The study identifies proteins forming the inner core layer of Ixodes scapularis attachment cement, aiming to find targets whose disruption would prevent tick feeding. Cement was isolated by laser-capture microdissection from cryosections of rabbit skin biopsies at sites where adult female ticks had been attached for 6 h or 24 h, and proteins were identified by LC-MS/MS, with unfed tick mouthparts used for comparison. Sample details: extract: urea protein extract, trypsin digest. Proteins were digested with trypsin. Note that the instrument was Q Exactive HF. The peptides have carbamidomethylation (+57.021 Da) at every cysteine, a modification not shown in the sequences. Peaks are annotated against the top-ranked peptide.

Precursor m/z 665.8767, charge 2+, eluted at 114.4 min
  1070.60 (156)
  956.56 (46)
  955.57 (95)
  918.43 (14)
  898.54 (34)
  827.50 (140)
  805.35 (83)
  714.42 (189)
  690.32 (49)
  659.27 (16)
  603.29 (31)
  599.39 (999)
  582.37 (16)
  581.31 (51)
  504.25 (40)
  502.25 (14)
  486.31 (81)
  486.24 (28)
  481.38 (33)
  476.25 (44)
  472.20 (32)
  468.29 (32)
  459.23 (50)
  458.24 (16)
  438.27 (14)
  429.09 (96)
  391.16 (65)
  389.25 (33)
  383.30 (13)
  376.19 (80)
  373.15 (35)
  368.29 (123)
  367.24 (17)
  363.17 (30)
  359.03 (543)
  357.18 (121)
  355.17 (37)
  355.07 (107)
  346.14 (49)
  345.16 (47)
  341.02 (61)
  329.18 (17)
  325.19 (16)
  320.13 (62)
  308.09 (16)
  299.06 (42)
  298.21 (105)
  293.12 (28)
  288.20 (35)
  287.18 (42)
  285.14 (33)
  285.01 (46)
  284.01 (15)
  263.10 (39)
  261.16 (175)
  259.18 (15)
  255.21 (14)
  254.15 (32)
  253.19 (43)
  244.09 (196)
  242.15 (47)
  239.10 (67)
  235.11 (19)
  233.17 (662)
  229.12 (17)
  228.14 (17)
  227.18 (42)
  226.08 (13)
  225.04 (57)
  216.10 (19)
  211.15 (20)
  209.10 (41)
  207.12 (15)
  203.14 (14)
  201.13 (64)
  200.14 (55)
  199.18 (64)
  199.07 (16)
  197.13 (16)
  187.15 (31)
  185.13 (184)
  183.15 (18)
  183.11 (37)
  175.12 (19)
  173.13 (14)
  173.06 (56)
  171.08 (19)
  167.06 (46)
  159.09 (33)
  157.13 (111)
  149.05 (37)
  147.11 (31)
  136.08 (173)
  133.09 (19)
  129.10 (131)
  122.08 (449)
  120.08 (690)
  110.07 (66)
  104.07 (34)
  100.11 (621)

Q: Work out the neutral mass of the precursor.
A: 1329.739 Da. Working: subtract the proton mass 1.00728 from the m/z, then multiply by 2.

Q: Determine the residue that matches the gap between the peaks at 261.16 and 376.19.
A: Subtraction gives 115.03, which matches the residue mass of aspartate (D) (115.03).

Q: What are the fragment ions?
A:
  120.08 imm(F)
  233.17 a2
  242.15 GAL internal
  244.09 DGA internal
  261.16 b2
  288.20 y2
  320.13 FDG internal
  357.18 DGAL internal
  376.19 b3
  389.25 y3
  391.16 FDGA internal
  468.29 PLTR internal
  476.25 a5
  486.24 b5-H2O
  504.25 b5
  582.37 y5-NH3
  599.39 y5
  714.42 y6
  827.50 y7
  898.54 y8
  955.57 y9
  1070.60 y10

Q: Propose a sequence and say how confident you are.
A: LFDGALDPLTRL [99%]

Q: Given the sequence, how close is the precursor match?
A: By calculation the m/z is 665.8719, which means an error of +7.2 ppm.

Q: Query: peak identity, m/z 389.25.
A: The peak at m/z 389.25 comes from y3, that is, the last 3 residues (TRL), charge 1+.

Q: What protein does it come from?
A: Putative serine proteinase inhibitor (A0A4D5S348, Ixodes scapularis), residues 177 to 188; the same sequence is also encoded elsewhere (other genes: 2).

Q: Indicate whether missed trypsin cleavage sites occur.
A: 1: after R11.